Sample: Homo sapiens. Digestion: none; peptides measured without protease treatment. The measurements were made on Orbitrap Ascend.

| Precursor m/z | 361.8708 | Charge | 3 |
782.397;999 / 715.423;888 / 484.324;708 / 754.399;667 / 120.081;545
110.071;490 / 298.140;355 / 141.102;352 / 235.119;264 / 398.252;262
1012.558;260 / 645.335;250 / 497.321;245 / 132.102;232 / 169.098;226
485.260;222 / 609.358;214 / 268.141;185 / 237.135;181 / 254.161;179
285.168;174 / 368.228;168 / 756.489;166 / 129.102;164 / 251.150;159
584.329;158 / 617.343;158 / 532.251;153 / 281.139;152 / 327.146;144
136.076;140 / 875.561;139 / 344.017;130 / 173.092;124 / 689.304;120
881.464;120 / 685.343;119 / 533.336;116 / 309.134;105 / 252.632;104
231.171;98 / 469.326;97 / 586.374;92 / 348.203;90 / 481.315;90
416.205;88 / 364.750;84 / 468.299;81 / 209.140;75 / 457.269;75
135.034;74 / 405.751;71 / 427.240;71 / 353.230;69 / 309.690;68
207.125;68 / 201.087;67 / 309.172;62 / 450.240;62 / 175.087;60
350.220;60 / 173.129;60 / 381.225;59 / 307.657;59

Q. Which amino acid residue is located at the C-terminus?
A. Leucine or isoleucine, i.e. L/I.

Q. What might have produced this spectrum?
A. APAEPHIHVL, 99%

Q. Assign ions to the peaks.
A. 110.071 = imm(H), 132.102 = y1, 141.102 = a2, 169.098 = b2, 231.171 = y2, 298.140 = int PAE, 309.690 = y5(2+), 348.203 = int PHI, 350.220 = y3-18, 368.228 = y3, 481.315 = y4, 485.260 = int PHIH, 532.251 = int PAEPH, 584.329 = int PHIHV, 645.335 = int PAEPHI, 715.423 = y6, 1012.558 = y9

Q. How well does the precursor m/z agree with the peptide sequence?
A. theoretical_mz=361.8697; error=+3.0 ppm.

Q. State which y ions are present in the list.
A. y1, y2, y3, y4, y5, y6 and y9.

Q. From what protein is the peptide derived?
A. Sialoadhesin (SIGLEC1, Q9BZZ2), residues 1581 to 1590.

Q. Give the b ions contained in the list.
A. b2.